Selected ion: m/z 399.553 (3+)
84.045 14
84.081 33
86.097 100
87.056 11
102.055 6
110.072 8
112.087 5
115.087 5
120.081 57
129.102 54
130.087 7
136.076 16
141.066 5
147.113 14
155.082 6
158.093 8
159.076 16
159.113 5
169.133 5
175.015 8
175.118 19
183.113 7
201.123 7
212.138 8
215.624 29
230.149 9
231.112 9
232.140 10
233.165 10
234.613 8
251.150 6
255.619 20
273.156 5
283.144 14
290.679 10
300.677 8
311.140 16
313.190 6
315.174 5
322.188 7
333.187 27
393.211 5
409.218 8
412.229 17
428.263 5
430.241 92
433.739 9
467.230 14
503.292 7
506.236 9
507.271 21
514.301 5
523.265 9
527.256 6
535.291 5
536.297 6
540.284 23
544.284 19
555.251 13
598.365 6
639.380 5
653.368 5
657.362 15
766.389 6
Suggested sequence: TKYFINPTGR - almost certain, 99%
Theoretical neutral mass: 1195.6350 Da
Intensity explained: 61%
Termini: one end was not made by the enzyme
Peak assignments:
m/z 86.10: imm. L/I
m/z 430.24: y4+
m/z 120.08: imm. F
m/z 84.08: imm. K-NH3
m/z 215.62: y4++
m/z 333.19: y3+
m/z 540.28: b4+
m/z 175.12: y1+
m/z 544.28: y5+
m/z 412.23: y4-H2O+
m/z 311.14: YF internal
m/z 159.08: TG internal
m/z 136.08: imm. Y
m/z 657.36: y6+
m/z 283.14: YF-CO internal
m/z 87.06: imm. N
m/z 232.14: y2+
m/z 230.15: b2+
m/z 158.09: y1-NH3+
m/z 212.14: b2-H2O+
m/z 527.26: y5-NH3+
m/z 393.21: b3+
m/z 653.37: b5+
m/z 315.17: y3-H2O+
m/z 112.09: imm. R-NH3
m/z 141.07: TG-H2O internal

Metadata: The digestion used trypsin. Analysis was carried out on Q Exactive HF.